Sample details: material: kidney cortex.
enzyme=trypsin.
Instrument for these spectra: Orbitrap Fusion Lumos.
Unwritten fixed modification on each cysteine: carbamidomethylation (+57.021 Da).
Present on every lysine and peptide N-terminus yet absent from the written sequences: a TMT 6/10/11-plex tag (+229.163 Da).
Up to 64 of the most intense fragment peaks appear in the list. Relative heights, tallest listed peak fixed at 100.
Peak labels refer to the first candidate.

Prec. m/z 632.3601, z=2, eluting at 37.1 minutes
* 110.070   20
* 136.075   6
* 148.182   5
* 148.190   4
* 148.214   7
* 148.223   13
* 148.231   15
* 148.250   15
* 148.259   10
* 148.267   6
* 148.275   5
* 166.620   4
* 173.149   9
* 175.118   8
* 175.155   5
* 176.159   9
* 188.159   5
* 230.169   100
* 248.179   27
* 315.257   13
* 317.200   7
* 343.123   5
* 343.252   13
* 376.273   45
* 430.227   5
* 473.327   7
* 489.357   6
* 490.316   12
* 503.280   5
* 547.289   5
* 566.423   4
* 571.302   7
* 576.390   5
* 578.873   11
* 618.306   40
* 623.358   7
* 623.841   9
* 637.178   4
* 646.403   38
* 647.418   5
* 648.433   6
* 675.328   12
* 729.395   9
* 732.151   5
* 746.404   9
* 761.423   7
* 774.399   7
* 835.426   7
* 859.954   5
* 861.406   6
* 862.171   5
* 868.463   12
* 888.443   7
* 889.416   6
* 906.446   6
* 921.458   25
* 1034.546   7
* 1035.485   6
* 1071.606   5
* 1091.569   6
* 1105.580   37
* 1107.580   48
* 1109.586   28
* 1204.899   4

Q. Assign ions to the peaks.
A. y1 376.273; y2 490.316; y4 646.403; y5 761.423; y6 921.458; b1 343.252; b2 503.280; b3 618.306; b4 675.328; b5 774.399; b6 888.443; a1 315.257; a5 746.404; precursor-NH3(2+) 623.841; tag ion 230.169

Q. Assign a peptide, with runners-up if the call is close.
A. LCDGVNK
Reliability: near certain

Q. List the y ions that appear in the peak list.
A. y1, y2, y4, y5 and y6.

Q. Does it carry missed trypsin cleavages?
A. No.

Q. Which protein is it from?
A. Tumor necrosis factor alpha-induced protein 8 (TNFAIP8L3, A0ABI7YEA7), residues 235 to 241.